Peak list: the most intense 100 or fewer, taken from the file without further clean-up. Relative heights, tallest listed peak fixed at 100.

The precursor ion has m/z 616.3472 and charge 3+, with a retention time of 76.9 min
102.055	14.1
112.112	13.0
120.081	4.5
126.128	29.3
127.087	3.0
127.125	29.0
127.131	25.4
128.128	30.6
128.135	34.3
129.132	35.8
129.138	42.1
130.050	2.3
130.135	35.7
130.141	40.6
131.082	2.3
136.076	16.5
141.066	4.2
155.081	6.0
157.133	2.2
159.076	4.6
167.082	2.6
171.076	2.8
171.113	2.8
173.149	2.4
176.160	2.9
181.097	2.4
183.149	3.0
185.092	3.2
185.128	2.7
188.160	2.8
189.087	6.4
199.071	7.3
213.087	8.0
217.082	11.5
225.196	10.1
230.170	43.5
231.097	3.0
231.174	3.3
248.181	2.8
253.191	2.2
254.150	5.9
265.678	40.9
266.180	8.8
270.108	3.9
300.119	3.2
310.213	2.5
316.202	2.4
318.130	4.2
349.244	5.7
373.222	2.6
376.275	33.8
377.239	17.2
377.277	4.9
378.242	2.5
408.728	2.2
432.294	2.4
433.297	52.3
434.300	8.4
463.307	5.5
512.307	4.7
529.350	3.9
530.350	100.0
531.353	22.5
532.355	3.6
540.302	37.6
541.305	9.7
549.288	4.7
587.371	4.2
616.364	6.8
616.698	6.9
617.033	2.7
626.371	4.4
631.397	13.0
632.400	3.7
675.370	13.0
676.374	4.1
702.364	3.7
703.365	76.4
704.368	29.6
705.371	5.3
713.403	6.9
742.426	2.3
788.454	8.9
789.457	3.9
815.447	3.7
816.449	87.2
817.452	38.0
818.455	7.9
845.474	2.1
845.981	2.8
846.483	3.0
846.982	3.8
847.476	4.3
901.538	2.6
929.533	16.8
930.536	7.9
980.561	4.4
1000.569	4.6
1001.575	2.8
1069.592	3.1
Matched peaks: immonium E at 102.055, immonium F at 120.081, reporter at 126.128, int PG-CO at 127.087, reporter at 127.125, reporter at 127.131, reporter at 128.128, reporter at 128.135, reporter at 129.132, reporter at 129.138, reporter at 130.135, reporter at 130.141, int AS-CO at 131.082, immonium Y at 136.076, int AS-H2O at 141.066, int PG at 155.081, int IA-CO at 157.133, int AS at 159.076, int IA at 185.128, int SE-CO at 189.087, int SE-H2O at 199.071, int ET-H2O at 213.087, int SE at 217.082, intact tag at 230.170, int ET at 231.097, intact tag M+1 at 231.174, y3++ at 265.678, y3++ M+1 at 266.180, int SET-H2O at 300.119, y4++ at 316.202, int SET at 318.130, a1 at 349.244, y1 at 376.275, b1 at 377.239, y1 M+1 at 377.277, b1 M+1 at 378.242, y2 at 433.297, y2 M+1 at 434.300, a2 at 512.307, y3 at 530.350, y3 M+1 at 531.353, y3 M+2 at 532.355, b2 at 540.302, b2 M+1 at 541.305, y4 at 631.397, y4 M+1 at 632.400, a3 at 675.370, a3 M+1 at 676.374, b3 at 703.365, b3 M+1 at 704.368, b3 M+2 at 705.371, y5-H2O at 742.426, a4 at 788.454, a4 M+1 at 789.457, b4 at 816.449, b4 M+1 at 817.452, b4 M+2 at 818.455, y6 at 847.476, a5 at 901.538, b5 at 929.533, b5 M+1 at 930.536, b6 at 1000.569, b6 M+1 at 1001.575, b7-H2O at 1069.592
Peptide call: (tmt)-FYYLIASETPGK(tmt) - high
Modifications: a TMT 6/10/11-plex tag on the N-terminus and a TMT 6/10/11-plex tag on K12
Calculated mass: 1846.0282 Da
Error: -4.6 ppm
Bonds covered: 10 of 11
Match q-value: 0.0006
Protein match: Kallistatin (SERPINA4, P29622)
Protein positions: 62-73

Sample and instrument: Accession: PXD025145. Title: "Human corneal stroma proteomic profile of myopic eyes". The sample was sourced from Homo sapiens. Cross-sectional case-control study comparing the corneal stroma proteome of eyes with low versus high myopia, using lenticules removed during small incision lenticule extraction surgery. Nine eyes per group were pooled into three mixtures per group, labelled with TMT and analysed together in one multiplex split into fractions; key proteins were validated by PRM. Digested with trypsin. Fragmentation by HCD; spectra measured on Q Exactive.